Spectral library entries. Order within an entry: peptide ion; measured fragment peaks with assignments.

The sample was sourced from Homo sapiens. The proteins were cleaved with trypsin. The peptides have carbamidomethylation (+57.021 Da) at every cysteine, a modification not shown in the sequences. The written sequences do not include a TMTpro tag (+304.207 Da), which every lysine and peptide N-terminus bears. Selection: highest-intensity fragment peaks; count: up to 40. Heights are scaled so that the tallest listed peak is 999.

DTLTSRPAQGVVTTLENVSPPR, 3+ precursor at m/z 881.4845
(1243.662,999)
(1665.896,703)
(1112.608,609)
(352.197,335) = y3-17
(1664.893,291) = y16
(1242.157,266)
(369.224,240) = y3
(1369.747,239)
(1213.655,218) = y11 iso1
(1212.656,192) = y11
(1114.591,171)
(669.367,160) = y6
(1221.651,152)
(988.045,137)
(1368.745,130) = y13
(1257.659,119)
(961.525,119) = b6-17
(1112.107,118) = y21(2+)
(420.240,112) = b1
(255.144,108) = y2-17
(1233.651,91)
(1045.068,85)
(1090.595,84)
(911.496,84) = y8
(230.169,79)
(866.983,75)
(212.139,74)
(1312.727,73)
(1220.646,72)
(634.372,71) = b3
(765.934,71)
(1497.805,70)
(1013.546,67) = y9 iso1
(1012.539,67) = y9
(521.288,66) = b2
(309.191,65)
(456.256,65) = y4
(1648.880,64)
(1257.158,62)
(798.410,60) = y7
Assignment confidence: 0.99

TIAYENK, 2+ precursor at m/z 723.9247
(406.261,999) = b1
(590.382,967) = b3
(1292.723,879)
(1291.723,815)
(230.169,674)
(519.345,656) = b2
(1290.719,621)
(565.362,611) = y2
(753.445,588) = b4
(1289.717,547)
(305.213,544) = whole tag
(451.319,502) = y1
(857.468,487) = y4
(694.404,416) = y3
(928.504,392) = y5
(1288.714,364)
(882.486,322) = b5
(362.235,260)
(1287.709,246)
(501.333,188) = b2-18
(388.287,181)
(996.532,180) = b6
(1042.592,179) = y6 iso1
(854.492,174) = a5
(1275.705,173)
(1292.618,167)
(562.387,159) = a3
(388.250,155)
(178.249,151)
(1272.695,148)
(1041.587,141) = y6
(1142.636,139)
(702.351,138)
(274.187,137)
(1291.636,128)
(1263.182,119)
(378.267,117) = a1
(665.164,116)
(899.516,113)
(1323.416,112)
Assignment confidence: 0.99

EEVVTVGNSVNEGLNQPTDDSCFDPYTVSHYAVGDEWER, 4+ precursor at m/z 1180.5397
(662.367,999) = b3
(761.435,993) = b4
(1809.820,806) = y15 iso1
(862.483,794) = b5
(844.472,577) = b5-18
(1808.818,577) = y15
(1124.498,557) = y9
(1349.591,537) = y11 iso1
(1348.588,536) = y11
(563.299,534) = b2
(619.282,406) = y4
(962.437,347) = y8 iso1
(791.330,340) = y6
(961.551,339) = b6
(1261.555,312) = y10
(961.437,311) = y8
(1448.657,266) = y12 iso1
(434.256,252) = b1
(890.397,245) = y7
(943.540,239) = b6-18
(1132.611,226) = b8
(938.318,224)
(634.372,223) = a3
(1018.571,223) = b7
(905.417,214)
(1447.655,194) = y12
(1315.773,192)
(429.161,183) = internal PTDD
(1172.620,173)
(175.118,164) = y1
(1550.708,159)
(490.240,141) = y3
(1548.701,139) = y13
(226.081,131)
(1201.689,131)
(451.319,129)
(920.306,122)
(1300.699,121) = b10-18
(1200.666,116)
(431.745,113)
Assignment confidence: 0.99

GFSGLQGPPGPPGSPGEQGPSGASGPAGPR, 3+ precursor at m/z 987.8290
(1422.676,999) = y16 iso1
(1421.673,628) = y16
(653.357,546) = b4
(951.520,539) = b7
(1010.499,486) = y12
(894.498,422) = b6
(766.440,398) = b5
(1663.780,389) = y19 iso1
(738.446,279) = a5
(953.477,273) = y11
(1914.903,273)
(321.208,219)
(1662.778,202) = y19
(1138.557,200) = y13
(1566.729,195)
(880.922,183) = y20(2+) iso1
(1760.831,179)
(1325.623,172)
(252.133,168) = internal GPP
(1203.648,155) = b10 iso1
(362.235,130) = b1
(554.304,129) = y6
(1121.536,124) = y13-17
(1202.644,120) = b10
(596.335,116) = b3
(339.165,113) = internal PPGS
(1817.849,108)
(1565.728,99) = y18
(509.303,99) = b2
(1913.903,98) = y22
(1324.620,97) = y15
(497.282,96) = y5
(769.393,95) = y9
(641.335,94) = y7
(1509.708,93) = y17 iso1
(880.420,90) = y20(2+)
(1006.485,89)
(321.155,85)
(1759.830,83) = y20
(1508.705,82) = y17
Assignment confidence: 0.99

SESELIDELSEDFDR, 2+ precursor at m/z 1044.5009
(1010.440,999) = y8
(1932.865,792)
(437.213,737) = y3
(175.118,730) = y1
(1930.859,463)
(737.362,447) = b4
(1928.849,321)
(305.213,276) = whole tag
(321.208,244)
(451.318,225)
(1078.557,214) = b7
(1567.705,213) = y13
(178.249,201)
(1239.552,199) = y10 iso1
(1125.470,197) = y9
(1208.600,195)
(1238.555,194) = y10
(230.169,184)
(273.118,173) = y2-17
(1373.235,169)
(992.428,167) = y8-18
(376.251,165)
(1610.100,164)
(918.526,160)
(583.954,158)
(342.129,154)
(289.343,154)
(850.447,152) = b5
(1914.847,151)
(466.039,146)
(913.427,145)
(357.118,142)
(753.385,141)
(192.022,138)
(630.983,136)
(307.735,135)
(612.333,135)
(963.529,134) = b6
(257.988,131)
(251.211,125)
Assignment confidence: 0.99